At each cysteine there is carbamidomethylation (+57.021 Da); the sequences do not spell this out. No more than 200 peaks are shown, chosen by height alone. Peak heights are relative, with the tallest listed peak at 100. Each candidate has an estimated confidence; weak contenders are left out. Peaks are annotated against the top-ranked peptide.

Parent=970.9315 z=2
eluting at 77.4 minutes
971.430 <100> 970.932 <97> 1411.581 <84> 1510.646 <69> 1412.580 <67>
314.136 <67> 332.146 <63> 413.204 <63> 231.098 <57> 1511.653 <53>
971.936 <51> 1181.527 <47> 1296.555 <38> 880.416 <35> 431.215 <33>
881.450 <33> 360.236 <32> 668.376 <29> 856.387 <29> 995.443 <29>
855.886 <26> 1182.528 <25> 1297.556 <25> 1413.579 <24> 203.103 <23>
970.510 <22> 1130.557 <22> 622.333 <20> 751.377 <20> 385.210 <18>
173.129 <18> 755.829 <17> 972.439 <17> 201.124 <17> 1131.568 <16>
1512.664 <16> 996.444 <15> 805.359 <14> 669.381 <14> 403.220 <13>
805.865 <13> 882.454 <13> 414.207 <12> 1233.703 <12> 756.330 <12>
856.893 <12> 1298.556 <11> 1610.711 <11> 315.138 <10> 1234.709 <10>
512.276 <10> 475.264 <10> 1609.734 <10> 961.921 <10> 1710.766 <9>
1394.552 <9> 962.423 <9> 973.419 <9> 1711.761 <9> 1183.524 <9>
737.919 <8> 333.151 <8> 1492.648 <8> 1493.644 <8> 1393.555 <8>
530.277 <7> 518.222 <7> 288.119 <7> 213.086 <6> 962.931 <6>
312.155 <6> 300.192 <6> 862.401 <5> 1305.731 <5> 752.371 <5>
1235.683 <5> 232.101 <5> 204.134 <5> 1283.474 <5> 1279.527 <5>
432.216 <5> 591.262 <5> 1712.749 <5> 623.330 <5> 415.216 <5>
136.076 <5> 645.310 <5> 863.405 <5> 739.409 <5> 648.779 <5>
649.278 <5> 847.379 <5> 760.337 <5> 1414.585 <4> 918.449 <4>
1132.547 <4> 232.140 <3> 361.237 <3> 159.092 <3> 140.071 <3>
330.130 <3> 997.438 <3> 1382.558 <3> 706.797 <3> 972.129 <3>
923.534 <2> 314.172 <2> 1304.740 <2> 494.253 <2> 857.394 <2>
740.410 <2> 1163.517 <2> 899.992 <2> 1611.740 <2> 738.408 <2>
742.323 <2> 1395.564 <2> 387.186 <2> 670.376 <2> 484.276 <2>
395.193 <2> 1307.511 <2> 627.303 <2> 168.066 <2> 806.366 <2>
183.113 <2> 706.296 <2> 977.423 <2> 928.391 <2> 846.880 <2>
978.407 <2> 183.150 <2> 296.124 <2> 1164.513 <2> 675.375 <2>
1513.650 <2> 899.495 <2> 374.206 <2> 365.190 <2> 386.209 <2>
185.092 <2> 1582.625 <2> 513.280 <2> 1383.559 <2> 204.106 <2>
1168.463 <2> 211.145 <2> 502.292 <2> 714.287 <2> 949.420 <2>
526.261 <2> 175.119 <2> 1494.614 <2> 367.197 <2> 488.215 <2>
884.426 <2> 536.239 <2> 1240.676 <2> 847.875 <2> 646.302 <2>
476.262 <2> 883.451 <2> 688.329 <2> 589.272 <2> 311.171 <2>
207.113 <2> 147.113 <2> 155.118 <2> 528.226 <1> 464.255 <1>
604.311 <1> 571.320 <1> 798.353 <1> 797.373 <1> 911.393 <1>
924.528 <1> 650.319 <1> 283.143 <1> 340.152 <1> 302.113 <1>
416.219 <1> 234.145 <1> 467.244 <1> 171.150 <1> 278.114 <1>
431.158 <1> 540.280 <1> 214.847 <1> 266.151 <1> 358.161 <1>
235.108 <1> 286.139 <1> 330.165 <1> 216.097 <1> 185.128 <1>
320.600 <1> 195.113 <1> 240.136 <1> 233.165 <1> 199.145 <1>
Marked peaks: 147.11 = y1; 159.09 = immonium W; 171.15 = int(VV-CO); 173.13 = int(TV-CO); 183.11 = int(TV-H2O); 199.15 = int(VV); 201.12 = int(TV); 203.10 = a2; 204.11 = a2+i; 204.13 = y2; 213.09 = b2-H2O; 231.10 = b2; 232.10 = b2+i; 300.19 = int(TVV); 302.11 = int(DW); 312.16 = int(ETV-H2O); 314.14 = b3-H2O; 314.17 = int(VVD); 315.14 = b3-H2O+i; 330.13 = int(VDD); 330.17 = int(ETV); 332.15 = b3; 333.15 = b3+i; 360.24 = y3; 361.24 = y3+i; 403.22 = a4; 413.20 = b4-H2O; 414.21 = b4-H2O+i; 415.22 = int(TVVD); 416.22 = int(TVVD)+i; 431.16 = int(WDE); 431.22 = b4; 432.22 = b4+i; 475.26 = y4; 512.28 = b5-H2O; 513.28 = b5-H2O+i; 591.26 = y9²⁺; 622.33 = y5; 627.30 = b6-H2O; 645.31 = b6; 648.78 = y10²⁺; 649.28 = y10²⁺+i; 706.30 = y11²⁺; 706.80 = y11²⁺+i; 742.32 = b7-H2O; 751.38 = y6; 755.83 = y12²⁺; 756.33 = y12²⁺+i; 760.34 = b7; 805.36 = y13²⁺; 805.87 = y13²⁺+i; 806.37 = y13²⁺+2i; 846.88 = y14-H2O²⁺; 847.38 = y14-NH3²⁺; 847.88 = y14-NH3²⁺+i; 855.89 = y14²⁺; 856.39 = y14²⁺+i; 856.89 = y14²⁺+2i; 857.39 = y14²⁺+3i; 862.40 = y7-H2O; 863.41 = y7-H2O+i; 880.42 = y7; 911.39 = y15-H2O²⁺; 961.92 = prec-H2O²⁺; 962.42 = prec-H2O²⁺+i; 962.93 = prec-H2O²⁺+2i; 970.93 = prec²⁺; 971.43 = prec²⁺+i; 971.94 = prec²⁺+2i; 972.44 = prec²⁺+3i; 995.44 = y8; 996.44 = y8+i; 1163.52 = y9-H2O; 1164.51 = y9-H2O+i; 1181.53 = y9; 1182.53 = y9+i; 1183.52 = y9+2i; 1279.53 = y10-NH3; 1296.56 = y10; 1297.56 = y10+i; 1298.56 = y10+2i; 1394.55 = y11-NH3; 1395.56 = y11-NH3+i; 1411.58 = y11; 1412.58 = y11+i; 1413.58 = y11+2i; 1414.59 = y11+3i; 1492.65 = y12-H2O; 1493.64 = y12-H2O+i; 1510.65 = y12; 1511.65 = y12+i; 1512.66 = y12+2i; 1710.77 = y14; 1711.76 = y14+i
Shortlist:
1. TETVVDDWDEEFDRGK (near certain, 99%)
PTMs: none
Formula: C83H121N21O33
Species: Homo sapiens
Residues the ladder does not order: T1-E2
Looks chimeric with: SFETAVAPNVALAPPAQQK [z=2] - 235.11 = b2; 536.24 = b5; 571.32 = y5; 668.38 = y6; 739.41 = y7; 923.53 = y9; 1233.70 = y12; 1304.74 = y13

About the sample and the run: Source species: Homo sapiens. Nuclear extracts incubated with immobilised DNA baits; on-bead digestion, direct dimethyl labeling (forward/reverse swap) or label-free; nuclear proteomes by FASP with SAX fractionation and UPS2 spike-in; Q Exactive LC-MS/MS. Enzyme used for proteolysis: trypsin. Fragmentation used: HCD.